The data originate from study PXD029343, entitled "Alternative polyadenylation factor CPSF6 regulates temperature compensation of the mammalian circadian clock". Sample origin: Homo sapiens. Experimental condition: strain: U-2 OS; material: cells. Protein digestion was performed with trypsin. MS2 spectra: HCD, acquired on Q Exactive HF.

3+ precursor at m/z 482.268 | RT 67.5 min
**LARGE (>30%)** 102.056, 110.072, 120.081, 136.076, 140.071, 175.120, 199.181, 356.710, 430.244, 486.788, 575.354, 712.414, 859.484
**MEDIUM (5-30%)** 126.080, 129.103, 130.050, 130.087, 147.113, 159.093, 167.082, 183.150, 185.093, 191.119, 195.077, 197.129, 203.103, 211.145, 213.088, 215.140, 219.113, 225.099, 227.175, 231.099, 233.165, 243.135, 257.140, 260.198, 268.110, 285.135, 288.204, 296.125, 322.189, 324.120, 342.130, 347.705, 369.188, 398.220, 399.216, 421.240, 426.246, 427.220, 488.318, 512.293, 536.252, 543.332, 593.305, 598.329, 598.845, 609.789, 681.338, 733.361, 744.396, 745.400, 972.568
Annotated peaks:
175.120  y1 +R
288.204  y2 +L
488.318  y4 +SL
575.354  y5 +S
712.414  y6 +H
356.710  y6++
859.484  y7 +F
430.244  y7++
972.568  y8 +L
486.788  y8++
543.332  y9++ +I
231.099  b2 +ET
347.705  y6-H2O++
421.240  y7-H2O++
598.845  y10-H2O++
213.088  b2-H2O
342.130  b3-H2O
102.056  a1
203.103  a2
199.181  int IL-CO
215.140  int EI-CO
225.099  int HS
227.175  int IL
243.135  int EI
257.140  int FH-CO
285.135  int FH
398.220  int LFH
110.072  Imm-H
120.081  Imm-F
Call: ETEILFHSSLLR
Assignment confidence: confident
PTMs: none; Calculated monoisotopic mass: 1443.7722 Da; Backbone bonds with an ion: 9 of 11; Species: Homo sapiens